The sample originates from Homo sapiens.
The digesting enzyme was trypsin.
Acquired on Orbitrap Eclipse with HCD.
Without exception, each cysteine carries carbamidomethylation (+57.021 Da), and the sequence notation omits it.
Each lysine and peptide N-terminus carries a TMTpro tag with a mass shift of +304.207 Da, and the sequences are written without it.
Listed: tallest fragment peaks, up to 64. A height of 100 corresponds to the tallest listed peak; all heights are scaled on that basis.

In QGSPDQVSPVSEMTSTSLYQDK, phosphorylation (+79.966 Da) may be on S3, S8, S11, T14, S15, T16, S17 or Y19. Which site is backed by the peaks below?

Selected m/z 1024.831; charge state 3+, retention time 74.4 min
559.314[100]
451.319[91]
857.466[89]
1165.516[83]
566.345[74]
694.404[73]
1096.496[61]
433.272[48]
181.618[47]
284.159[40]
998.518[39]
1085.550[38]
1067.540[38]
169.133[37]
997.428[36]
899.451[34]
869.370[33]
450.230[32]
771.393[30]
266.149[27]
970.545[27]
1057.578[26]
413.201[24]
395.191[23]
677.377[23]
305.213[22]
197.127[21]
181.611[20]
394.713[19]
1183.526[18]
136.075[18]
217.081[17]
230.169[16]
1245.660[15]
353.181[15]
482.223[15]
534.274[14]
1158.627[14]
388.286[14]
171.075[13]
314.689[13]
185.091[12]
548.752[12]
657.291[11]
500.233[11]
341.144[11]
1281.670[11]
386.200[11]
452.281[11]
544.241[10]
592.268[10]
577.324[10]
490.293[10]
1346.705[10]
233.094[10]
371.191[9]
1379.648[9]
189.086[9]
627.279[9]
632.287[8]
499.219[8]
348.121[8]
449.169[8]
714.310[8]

The modification is located at S3, i.e. QGS(ph)PDQVSPVSEMTSTSLYQDK. Modification at S3 explains b5 at 869.370, b6 at 997.428 and b7 at 1096.496; modification at S8 does not. On the basis of b5 at 869.370, b6 at 997.428 and b7 at 1096.496, the site that fits is S3, not S11. The assignment to S3 agrees with b5 at 869.370, b6 at 997.428 and b7 at 1096.496, while the assignment to T14 does not.

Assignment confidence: 99%
Interpreted peaks: 451.319 -> y1, 566.345 -> y2, 694.404 -> y3, 857.466 -> y4, 970.545 -> y5, 1057.578 -> y6, 1158.627 -> y7, 1245.660 -> y8, 1346.705 -> y9, 433.272 -> b1, 490.293 -> b2, 657.291 -> b3, 869.370 -> b5, 997.428 -> b6, 1096.496 -> b7, 1183.526 -> b8, 1379.648 -> b10, 677.377 -> y3-NH3, 559.314 -> b3-H3PO4, 771.393 -> b5-H3PO4, 899.451 -> b6-H3PO4, 998.518 -> b7-H3PO4, 1085.550 -> b8-H3PO4, 1165.516 -> b8-H2O, 1281.670 -> b10-H3PO4, 169.133 -> int(PV-CO), 171.075 -> int(TS-H2O), 185.091 -> int(SP), 189.086 -> int(TS), 197.127 -> int(PV), 217.081 -> int(SE), 233.094 -> int(MT), 266.149 -> int(VSP-H2O), 284.159 -> int(VSP), 341.144 -> int(PDQ), 348.121 -> int(SEM), 371.191 -> int(SPVS), 413.201 -> int(PVSE), 449.169 -> int(SEMT), 544.241 -> int(PVSEM), 136.075 -> immonium Y, 305.213 -> whole tag